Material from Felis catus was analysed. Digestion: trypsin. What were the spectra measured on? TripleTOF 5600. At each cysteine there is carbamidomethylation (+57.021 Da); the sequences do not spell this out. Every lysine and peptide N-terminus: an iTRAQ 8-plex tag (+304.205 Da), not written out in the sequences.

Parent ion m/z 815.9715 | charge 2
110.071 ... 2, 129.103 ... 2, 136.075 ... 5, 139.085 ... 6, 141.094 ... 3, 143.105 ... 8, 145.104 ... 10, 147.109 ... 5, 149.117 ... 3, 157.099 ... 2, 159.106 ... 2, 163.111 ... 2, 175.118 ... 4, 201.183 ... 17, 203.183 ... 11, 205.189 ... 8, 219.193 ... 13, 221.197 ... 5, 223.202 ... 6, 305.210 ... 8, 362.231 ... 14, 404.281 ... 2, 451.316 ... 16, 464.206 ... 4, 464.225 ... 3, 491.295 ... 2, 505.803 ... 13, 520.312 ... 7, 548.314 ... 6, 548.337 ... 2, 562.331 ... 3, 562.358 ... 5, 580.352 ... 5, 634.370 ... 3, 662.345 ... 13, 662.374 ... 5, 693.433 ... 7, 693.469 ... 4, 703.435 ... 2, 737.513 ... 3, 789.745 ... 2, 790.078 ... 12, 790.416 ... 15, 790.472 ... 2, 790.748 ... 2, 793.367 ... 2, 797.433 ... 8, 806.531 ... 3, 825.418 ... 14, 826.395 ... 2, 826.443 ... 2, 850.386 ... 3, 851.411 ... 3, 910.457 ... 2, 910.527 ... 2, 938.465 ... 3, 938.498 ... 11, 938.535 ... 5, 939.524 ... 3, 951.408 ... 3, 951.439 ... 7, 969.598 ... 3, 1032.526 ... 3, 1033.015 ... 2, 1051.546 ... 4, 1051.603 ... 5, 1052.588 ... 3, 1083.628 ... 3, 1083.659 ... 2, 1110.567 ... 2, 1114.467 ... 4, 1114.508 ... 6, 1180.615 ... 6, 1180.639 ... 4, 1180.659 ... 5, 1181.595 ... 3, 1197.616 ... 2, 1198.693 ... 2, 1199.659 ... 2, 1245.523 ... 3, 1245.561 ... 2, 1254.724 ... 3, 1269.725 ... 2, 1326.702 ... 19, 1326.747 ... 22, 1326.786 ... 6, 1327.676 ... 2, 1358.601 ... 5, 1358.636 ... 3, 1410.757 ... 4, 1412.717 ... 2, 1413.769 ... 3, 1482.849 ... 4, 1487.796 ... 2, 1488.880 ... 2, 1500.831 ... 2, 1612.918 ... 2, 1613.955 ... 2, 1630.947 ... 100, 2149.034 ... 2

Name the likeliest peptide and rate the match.
GWNYILEK
Probability: 0.99

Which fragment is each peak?
Imm-Y: 136.08
cleaved tag: 305.21
b1: 362.23
y1: 451.32
a2: 520.31
b2: 548.31
y2-H2O: 562.36
y2: 580.35
a3: 634.37
b3: 662.35
y3: 693.43
y4: 806.53
b4: 825.42
b5: 938.50
y5: 969.60
b6: 1051.60
y6: 1083.63
b7: 1180.64
y7: 1269.73

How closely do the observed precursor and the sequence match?
m/z calculated: 815.9743. Resulting error: -3.4 ppm.